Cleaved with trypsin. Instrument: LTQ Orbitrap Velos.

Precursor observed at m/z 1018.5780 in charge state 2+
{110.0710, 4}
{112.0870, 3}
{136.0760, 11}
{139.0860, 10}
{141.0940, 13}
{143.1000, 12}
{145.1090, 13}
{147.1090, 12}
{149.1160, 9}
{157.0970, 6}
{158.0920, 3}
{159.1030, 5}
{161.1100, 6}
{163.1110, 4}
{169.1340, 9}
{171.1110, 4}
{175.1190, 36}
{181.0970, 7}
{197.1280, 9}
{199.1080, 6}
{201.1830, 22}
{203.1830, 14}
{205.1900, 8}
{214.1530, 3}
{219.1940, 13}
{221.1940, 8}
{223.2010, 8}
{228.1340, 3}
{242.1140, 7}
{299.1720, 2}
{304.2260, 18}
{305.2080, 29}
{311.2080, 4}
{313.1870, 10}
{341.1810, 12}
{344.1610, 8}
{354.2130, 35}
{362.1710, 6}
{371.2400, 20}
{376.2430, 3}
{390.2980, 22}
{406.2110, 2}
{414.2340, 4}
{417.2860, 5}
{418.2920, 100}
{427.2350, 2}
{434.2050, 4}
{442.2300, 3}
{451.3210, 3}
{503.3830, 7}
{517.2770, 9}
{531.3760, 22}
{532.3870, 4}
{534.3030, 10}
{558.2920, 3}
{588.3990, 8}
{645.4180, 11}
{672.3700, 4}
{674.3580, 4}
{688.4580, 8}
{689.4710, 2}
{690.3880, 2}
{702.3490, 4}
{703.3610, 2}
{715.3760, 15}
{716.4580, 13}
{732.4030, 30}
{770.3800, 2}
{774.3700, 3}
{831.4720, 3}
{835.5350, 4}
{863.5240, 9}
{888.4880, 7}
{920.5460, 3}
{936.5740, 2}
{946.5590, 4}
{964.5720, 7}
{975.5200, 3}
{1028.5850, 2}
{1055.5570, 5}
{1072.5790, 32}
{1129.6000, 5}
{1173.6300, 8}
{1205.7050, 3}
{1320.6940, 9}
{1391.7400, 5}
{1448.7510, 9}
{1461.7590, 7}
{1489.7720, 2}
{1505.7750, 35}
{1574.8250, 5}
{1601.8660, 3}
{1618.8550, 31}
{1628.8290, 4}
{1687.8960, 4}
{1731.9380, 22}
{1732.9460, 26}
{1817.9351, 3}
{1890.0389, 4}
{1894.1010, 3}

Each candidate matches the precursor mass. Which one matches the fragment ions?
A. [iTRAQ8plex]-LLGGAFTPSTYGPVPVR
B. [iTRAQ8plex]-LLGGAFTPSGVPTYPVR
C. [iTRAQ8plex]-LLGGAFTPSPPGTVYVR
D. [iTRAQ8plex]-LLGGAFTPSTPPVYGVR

Option B, [iTRAQ8plex]-LLGGAFTPSGVPTYPVR. Compare the matched b and y ions: 18 for A, 22 for B, 17 for C and 18 for D.

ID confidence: near certain, 99%
Peak assignments: {"b_1": 418.2920, "y_1": 175.1190, "y_3-NH3": 354.2130, "y_15": 1505.7750, "y_10": 1072.5790, "y_16": 1618.8550, "y_6": 732.4030, "b_2": 531.3760, "a_1": 390.2980, "y_3": 371.2400, "y_6-NH3": 715.3760, "b_5": 716.4580, "internal PSGV": 341.1810, "imm Y": 136.0760, "b_4": 645.4180, "y_4": 534.3030, "internal VP": 197.1280, "y_4-NH3": 517.2770, "y_14": 1448.7510, "y_12": 1320.6940, "b_6": 863.5240, "internal VP-CO": 169.1340, "y_11": 1173.6300, "internal PTY-H2O": 344.1610, "b_3": 588.3990, "b_7": 964.5720, "y_8": 888.4880, "internal TP-H2O": 181.0970, "a_2": 503.3830, "internal PSG": 242.1140, "internal GV": 157.0970, "internal PTY": 362.1710, "internal TP": 199.1080, "y_10-NH3": 1055.5570, "y_13": 1391.7400, "a_6": 835.5350, "internal LG": 171.1110, "b_7-H2O": 946.5590, "internal PTYPV": 558.2920, "y_1-NH3": 158.0920, "y_7": 831.4720, "internal LGG": 228.1340, "y_9": 975.5200, "imm R-NH3": 112.0870, "b_10": 1205.7050, "internal LGGA": 299.1720}